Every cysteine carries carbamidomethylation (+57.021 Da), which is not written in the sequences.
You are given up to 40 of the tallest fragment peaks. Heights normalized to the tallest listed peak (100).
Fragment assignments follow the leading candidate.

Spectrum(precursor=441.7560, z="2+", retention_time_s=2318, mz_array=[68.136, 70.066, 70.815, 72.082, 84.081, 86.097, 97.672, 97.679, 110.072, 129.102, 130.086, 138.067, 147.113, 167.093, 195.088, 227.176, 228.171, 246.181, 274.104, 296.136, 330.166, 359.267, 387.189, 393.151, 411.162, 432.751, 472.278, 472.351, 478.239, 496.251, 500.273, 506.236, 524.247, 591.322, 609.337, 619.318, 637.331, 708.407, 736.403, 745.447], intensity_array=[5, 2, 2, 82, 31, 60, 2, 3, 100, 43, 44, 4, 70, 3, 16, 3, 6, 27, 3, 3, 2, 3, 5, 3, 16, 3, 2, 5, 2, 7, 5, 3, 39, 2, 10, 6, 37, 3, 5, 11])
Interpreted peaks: 147.113 = y1+; 246.181 = y2+; 359.267 = y3+; 472.351 = y4+; 745.447 = y7+; 195.088 = b2+; 296.136 = b3+; 411.162 = b4+; 524.247 = b5+; 637.331 = b6+; 736.403 = b7+; 129.102 = y1-H2O+; 130.086 = y1-NH3+; 228.171 = y2-H2O+; 393.151 = b4-H2O+; 506.236 = b5-H2O+; 619.318 = b6-H2O+; 167.093 = a2+; 496.251 = a5+; 609.337 = a6+; 708.407 = a7+; 432.751 = precursor-H2O++; 227.176 = LL internal; 274.104 = GTD internal; 330.166 = TDL internal; 387.189 = GTDL internal; 72.082 = immonium V; 84.081 = immonium K-NH3; 86.097 = immonium L/I; 110.072 = immonium H
Possible identities:
- HGTDLLVK (99%)
Chemical formula: C39H67N11O12
Theoretical neutral mass: 881.4971 Da
Matched intensity: 96%
Protein match: Uncharacterized protein (LtaPh_2822600, A0A640KM97)
Protein positions: 178-185
Precursor neutral mass: 881.497 Da
Residues whose order the peaks leave open: none

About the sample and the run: Species listed for the study: Leishmania tarentolae and Trypanosoma cruzi cruzi. Protease used: trypsin. Acquired on Q Exactive with HCD.